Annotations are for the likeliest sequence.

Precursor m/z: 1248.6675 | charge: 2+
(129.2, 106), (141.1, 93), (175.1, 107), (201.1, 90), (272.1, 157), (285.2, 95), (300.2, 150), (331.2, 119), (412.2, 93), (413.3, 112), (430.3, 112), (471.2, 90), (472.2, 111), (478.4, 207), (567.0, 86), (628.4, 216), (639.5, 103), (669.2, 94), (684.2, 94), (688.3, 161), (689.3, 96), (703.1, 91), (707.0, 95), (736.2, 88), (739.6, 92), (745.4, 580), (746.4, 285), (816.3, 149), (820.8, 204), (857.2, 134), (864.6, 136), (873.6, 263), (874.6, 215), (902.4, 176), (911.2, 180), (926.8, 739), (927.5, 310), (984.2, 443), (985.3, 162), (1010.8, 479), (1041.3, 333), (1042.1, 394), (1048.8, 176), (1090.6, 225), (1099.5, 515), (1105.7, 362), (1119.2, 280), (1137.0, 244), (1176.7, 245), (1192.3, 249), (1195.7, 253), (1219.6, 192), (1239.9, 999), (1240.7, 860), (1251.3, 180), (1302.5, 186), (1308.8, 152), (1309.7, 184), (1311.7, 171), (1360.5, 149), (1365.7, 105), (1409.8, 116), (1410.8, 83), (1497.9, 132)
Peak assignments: 1239.9 -> parent-H2O^2 | 926.8 -> y18^2 | 745.4 -> y7 | 1099.5 -> y21^2 | 1010.8 -> y9 | 984.2 -> y19^2 | 746.4 -> y7 13C | 1119.2 -> b21^2 | 873.6 -> y8 | 1195.7 -> y11 | 1192.3 -> y22^2 | 478.4 -> y4 | 1048.8 -> y20^2 | 688.3 -> y6 | 1308.8 -> y12 | 300.2 -> b2 | 816.3 -> b7 | 331.2 -> y3 | 1409.8 -> y13 | 129.2 -> y1-H2O | 1410.8 -> y13 13C
Proposed peptides: {"IWTEDGNLASTLGQHKGPIFALK": "very strong, 99%"}
PTMs: none | Calculated monoisotopic mass: 2495.3173 Da | Error: +1.3 ppm | Explained intensity: 46% | Bonds covered: 16 of 22 | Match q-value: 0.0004 | Measured neutral mass: 2495.320 Da | Residues the ladder does not order: G6-N7, L8-S10, G13-Q14, P18-I19, L22-K23

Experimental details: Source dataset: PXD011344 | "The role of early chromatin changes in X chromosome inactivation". Organism of origin: Mus musculus. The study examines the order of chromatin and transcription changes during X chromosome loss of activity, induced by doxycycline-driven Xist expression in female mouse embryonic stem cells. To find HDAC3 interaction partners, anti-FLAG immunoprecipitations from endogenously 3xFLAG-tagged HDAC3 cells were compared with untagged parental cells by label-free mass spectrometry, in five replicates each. The sample: strain: TX1072 female embryonic stem cell line or derived clone; material: embryonic stem cell nuclear extract; extract: anti-FLAG immunoprecipitation, on-bead digest. Enzymatic digestion was performed using trypsin. The instrument was Orbitrap Fusion, and the fragmentation method was HCD. Fragment m/z values are accurate only to about 0.5.